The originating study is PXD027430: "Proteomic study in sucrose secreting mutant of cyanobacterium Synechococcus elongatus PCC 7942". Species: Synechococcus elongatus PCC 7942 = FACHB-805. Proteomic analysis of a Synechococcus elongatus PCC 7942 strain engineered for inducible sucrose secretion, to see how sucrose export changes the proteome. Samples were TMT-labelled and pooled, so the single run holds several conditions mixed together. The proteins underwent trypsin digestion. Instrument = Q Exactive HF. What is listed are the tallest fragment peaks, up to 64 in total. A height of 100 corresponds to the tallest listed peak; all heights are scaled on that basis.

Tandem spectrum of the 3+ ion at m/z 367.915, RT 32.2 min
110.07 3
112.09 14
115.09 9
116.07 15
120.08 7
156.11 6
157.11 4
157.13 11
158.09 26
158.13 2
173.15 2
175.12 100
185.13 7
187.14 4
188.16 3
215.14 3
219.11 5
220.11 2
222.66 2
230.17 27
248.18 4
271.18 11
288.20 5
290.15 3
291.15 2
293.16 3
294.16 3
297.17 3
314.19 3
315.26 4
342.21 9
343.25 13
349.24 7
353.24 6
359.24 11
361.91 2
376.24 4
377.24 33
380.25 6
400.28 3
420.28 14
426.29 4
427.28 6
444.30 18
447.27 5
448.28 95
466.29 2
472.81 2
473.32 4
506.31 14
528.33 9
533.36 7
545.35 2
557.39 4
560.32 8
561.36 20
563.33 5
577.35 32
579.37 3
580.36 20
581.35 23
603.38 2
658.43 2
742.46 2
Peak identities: 112.09 is R-NH3 immonium; 157.11 is y1-H2O+; 158.09 is y1-NH3+; 175.12 is y1+; 222.66 is y3++; 230.17 is cleaved tag; 314.19 is y2-NH3+; 315.26 is a1+; 343.25 is b1+; 361.91 is p-H2O+++; 380.25 is y6++; 426.29 is b2-H2O+; 427.28 is y3-NH3+; 444.30 is b2+; 528.33 is y4-NH3+; 545.35 is y4+; 557.39 is b3+; 658.43 is b4+; 742.46 is y6-NH3+
Best candidate: [TMT6plex]-ITLTIRR (prob. 99%)
Mods: a TMT 6/10/11-plex tag on the N-terminus; Formula: C46[13C]4H93N14[15N]O12; Calculated mass: 1100.7233 Da; Share of listed intensity explained: 36%; Backbone bonds with an ion: 5 of 6; Protein's organism: Synechococcus elongatus; Precursor neutral mass: 1100.723 Da; Order not shown by the fragments: I5-R6